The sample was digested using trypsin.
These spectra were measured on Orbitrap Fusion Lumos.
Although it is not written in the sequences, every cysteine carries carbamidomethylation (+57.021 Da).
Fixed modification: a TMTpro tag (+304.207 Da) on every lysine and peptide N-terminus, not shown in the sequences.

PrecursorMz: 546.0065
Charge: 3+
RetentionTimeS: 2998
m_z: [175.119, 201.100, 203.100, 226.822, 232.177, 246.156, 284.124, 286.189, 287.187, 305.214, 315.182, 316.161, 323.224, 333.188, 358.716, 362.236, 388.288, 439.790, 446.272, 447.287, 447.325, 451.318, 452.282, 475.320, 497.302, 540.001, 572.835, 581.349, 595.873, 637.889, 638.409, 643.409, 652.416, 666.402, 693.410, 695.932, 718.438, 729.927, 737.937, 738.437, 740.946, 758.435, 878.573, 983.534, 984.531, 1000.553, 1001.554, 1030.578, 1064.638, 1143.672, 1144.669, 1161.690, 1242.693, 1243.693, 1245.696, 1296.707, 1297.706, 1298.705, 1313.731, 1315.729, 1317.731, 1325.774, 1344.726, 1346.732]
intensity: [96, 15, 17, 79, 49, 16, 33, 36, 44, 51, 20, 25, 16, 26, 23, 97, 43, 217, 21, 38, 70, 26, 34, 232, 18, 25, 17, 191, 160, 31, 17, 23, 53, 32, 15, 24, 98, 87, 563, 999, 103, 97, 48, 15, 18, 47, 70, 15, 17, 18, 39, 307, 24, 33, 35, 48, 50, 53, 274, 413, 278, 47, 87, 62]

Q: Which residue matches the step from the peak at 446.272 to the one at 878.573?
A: Difference 432.301, in line with lysine (K) with a TMTpro tag (residue mass 432.302).

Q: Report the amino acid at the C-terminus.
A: R = arginine.

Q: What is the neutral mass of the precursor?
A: 1634.998 Da, from (m/z − 1.00728) × 3.

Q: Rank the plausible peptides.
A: GIPADKISAR
Confidence: 0.99

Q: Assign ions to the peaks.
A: {"175.119": "y1+", "246.156": "y2+", "333.188": "y3+", "446.272": "y4+", "878.573": "y5+", "439.790": "y5++", "497.302": "y6++", "1064.638": "y7+", "1161.690": "y8+", "581.349": "y8++", "637.889": "y9++", "362.236": "b1+", "475.320": "b2+", "643.409": "b4+", "758.435": "b5+", "595.873": "b6++", "652.416": "b7++", "695.932": "b8++", "316.161": "y3-NH3+", "1143.672": "y8-H2O+", "1144.669": "y8-NH3+", "572.835": "y8-NH3++", "447.325": "a2+", "540.001": "parent-H2O+++", "284.124": "internal PAD", "305.214": "intact tag"}